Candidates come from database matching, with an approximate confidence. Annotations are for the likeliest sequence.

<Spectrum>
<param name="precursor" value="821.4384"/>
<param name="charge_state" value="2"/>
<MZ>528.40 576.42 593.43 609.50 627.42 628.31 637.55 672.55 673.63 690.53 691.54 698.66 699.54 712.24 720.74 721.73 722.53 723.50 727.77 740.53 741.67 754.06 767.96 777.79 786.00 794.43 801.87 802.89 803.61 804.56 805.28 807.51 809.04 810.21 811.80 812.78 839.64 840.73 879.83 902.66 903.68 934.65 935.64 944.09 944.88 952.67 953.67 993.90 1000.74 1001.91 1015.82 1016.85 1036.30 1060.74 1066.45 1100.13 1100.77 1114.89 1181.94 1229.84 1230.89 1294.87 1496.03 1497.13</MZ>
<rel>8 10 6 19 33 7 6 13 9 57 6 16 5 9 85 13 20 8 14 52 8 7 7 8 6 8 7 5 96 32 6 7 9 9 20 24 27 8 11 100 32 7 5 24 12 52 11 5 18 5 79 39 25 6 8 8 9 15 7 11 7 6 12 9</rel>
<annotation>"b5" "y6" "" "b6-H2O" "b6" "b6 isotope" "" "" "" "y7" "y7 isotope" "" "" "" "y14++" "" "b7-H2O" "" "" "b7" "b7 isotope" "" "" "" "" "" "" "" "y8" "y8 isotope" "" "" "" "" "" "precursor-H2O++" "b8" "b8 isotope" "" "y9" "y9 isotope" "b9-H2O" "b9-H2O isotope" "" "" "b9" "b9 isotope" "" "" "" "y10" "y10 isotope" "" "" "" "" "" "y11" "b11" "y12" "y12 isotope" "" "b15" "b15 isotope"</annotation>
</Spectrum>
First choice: DSPLDVIVINDTGGVK
How sure: secure, 99%
Modified residues: none
Calculated monoisotopic mass: 1640.8621 Da
Precursor mass error: +0.1 ppm
Intensity explained: 72%
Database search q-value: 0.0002

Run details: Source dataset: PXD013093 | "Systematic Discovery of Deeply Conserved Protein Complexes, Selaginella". Sample: Selaginella moellendorffii. The protease here was trypsin. What were the spectra measured on? Orbitrap Fusion Lumos. Expect fragment mass errors of up to 0.5 m/z.